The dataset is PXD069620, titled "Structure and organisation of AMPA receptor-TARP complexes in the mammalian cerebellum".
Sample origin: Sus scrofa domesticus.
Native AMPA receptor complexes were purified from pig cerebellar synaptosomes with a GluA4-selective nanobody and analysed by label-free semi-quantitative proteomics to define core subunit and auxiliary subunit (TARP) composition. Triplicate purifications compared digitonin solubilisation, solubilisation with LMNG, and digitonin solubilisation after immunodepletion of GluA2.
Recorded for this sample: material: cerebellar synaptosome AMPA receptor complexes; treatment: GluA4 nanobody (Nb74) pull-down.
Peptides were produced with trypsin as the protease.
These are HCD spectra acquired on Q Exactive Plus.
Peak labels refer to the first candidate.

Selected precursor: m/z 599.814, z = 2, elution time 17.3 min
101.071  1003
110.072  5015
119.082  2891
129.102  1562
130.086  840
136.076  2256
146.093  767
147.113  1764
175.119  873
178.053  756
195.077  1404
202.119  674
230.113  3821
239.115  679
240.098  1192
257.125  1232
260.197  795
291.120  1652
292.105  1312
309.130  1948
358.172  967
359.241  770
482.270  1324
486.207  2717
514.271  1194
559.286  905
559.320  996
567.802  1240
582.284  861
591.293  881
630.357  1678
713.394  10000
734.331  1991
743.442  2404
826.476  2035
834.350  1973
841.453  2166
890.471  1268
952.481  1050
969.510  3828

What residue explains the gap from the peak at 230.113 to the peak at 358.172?
A difference of 128.059 is observed; it matches glutamine (Q), residue mass 128.059.

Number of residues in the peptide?
It contains 10 residues.

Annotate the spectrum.
imm. Q = 101.07; y1 = 175.12; a2 = 202.12; b2 = 230.11; b3 = 358.17; y3 = 359.24; parent-17^2+ = 591.29; y6 = 713.39; y7 = 841.45; y8-17 = 952.48; y8 = 969.51

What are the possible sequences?
TQQQPQELAR (confidence 99%)

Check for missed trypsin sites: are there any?
No site was missed.

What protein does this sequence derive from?
Potassium channel tetramerization domain containing 12 (KCTD12, A0A8W4FMQ4), residues 64 to 73; number of other genes with the same peptide: 5.